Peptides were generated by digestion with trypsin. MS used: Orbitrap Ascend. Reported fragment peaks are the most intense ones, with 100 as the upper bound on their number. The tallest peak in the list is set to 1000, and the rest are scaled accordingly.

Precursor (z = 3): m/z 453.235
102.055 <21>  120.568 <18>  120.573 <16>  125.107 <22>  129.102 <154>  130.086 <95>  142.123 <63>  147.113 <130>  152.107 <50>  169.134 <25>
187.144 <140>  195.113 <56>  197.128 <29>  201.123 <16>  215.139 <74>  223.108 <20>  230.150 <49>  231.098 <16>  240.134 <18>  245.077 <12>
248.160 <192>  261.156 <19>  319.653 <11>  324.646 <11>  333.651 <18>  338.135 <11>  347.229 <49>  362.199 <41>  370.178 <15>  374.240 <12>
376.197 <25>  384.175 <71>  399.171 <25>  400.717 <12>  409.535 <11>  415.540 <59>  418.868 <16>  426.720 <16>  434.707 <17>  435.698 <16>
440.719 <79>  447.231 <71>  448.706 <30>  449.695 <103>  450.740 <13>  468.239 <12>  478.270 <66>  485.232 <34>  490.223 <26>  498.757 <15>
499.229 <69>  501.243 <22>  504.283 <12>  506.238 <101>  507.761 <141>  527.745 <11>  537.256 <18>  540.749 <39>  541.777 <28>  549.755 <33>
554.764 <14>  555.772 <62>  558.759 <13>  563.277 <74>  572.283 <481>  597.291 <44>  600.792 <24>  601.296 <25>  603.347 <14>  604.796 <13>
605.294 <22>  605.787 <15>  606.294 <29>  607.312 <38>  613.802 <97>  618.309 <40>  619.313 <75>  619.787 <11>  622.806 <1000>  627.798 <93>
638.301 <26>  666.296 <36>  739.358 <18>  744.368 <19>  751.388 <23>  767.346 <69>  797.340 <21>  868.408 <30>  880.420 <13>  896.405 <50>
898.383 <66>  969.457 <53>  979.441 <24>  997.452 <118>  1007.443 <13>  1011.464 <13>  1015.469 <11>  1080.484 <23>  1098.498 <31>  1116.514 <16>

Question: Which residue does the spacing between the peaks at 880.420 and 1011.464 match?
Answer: That is a gap of 131.044, so it matches methionine (M) (residue mass 131.040).

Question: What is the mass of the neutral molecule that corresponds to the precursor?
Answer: Neutral mass: 1356.683 Da; formula: (m/z − 1.00728) × 3.

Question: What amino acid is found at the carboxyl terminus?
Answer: It is lysine (K).

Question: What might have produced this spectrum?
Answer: LTENRHEMVTK
ID confidence: confident
Alternatives: -

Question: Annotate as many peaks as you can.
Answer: 102.055 imm(E); 129.102 y1-H2O; 130.086 y1-NH3; 147.113 y1; 187.144 a2; 197.128 b2-H2O; 201.123 VT internal; 215.139 b2; 230.150 y2-H2O; 231.098 TE internal; 248.160 y2; 347.229 y3; 376.197 b6(2+); 415.540 y10(3+); 440.719 b7(2+); 447.231 parent-H2O(3+); 450.740 y7(2+); 478.270 y4; 498.757 y8-H2O(2+); 501.243 TENR internal; 506.238 b8(2+); 507.761 y8(2+); 537.256 ENRH internal; 555.772 b9(2+); 563.277 y9-H2O(2+); 572.283 y9(2+); 606.294 b10(2+); 607.312 y5; 613.802 y10-H2O(2+); 622.806 y10(2+); 744.368 y6; 751.388 b6; 880.420 b7; 1011.464 b8